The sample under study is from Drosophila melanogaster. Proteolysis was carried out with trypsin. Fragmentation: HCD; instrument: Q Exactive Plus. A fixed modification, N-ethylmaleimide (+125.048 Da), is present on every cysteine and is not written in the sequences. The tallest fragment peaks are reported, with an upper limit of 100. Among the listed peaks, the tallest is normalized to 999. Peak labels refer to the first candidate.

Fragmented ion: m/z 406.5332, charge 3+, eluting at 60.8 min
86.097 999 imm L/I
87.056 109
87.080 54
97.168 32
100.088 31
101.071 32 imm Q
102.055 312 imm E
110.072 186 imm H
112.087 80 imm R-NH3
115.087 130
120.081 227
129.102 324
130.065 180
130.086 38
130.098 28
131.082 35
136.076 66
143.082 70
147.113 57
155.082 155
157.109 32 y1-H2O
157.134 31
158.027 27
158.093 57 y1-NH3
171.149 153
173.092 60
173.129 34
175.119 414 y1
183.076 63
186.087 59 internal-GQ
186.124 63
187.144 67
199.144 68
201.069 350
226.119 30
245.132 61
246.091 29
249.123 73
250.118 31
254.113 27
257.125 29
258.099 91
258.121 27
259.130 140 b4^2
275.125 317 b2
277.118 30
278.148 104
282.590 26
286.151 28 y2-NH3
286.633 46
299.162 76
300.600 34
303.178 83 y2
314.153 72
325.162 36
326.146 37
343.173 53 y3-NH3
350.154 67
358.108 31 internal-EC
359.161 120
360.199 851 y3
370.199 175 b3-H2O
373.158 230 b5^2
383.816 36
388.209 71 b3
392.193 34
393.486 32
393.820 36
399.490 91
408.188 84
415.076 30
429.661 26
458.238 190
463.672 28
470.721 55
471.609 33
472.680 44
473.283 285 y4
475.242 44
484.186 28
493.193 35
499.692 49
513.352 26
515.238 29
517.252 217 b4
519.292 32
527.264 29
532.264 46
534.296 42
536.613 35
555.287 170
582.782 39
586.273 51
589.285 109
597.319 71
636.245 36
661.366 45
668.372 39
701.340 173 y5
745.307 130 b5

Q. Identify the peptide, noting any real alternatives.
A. HHLECLGQR (confidence 0.99)
Probably co-isolated: AANYKIPPADR (3+), giving 143.082 (b2), 257.125 (b3), 458.238 (y4), 555.287 (y5), 661.366 (b6), 668.372 (y6)